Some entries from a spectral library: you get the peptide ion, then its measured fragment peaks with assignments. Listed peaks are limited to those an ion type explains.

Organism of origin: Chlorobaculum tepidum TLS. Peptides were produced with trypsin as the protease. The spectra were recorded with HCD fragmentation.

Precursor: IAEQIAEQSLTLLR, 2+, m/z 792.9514
    185.13	26 b2
    201.09	10 internal AE
    240.10	15 internal EQ-H2O
    258.11	18 internal EQ
    288.20	5 y2
    314.17	10 b3
    329.15	18 internal AEQ
    442.23	14 b4
    502.33	7 y4
    555.31	6 b5
    627.37	6 y11-H2O^2+
    702.45	12 y6
    830.51	23 y7
    959.55	37 y8
    1012.57	6 y9-H2O
    1030.59	100 y9
    1143.67	41 y10
    1254.70	7 y11-NH3
    1271.73	12 y11
Confidence: 99%

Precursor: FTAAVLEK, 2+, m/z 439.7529
    221.13	100 a2
    231.11	36 b2-H2O
    242.15	57 internal AAV
    244.13	32 internal TAA
    249.12	18 b2
    258.14	38 y2-H2O
    276.16	40 y2
    292.17	39 a3
    302.15	12 b3-H2O
    343.20	18 internal TAAV
    355.23	14 internal AAVL
    389.24	57 y3
    413.24	7 internal AVLE
    488.31	31 y4
    559.34	35 y5
    630.38	80 y6
    731.43	58 y7
Confidence: 99%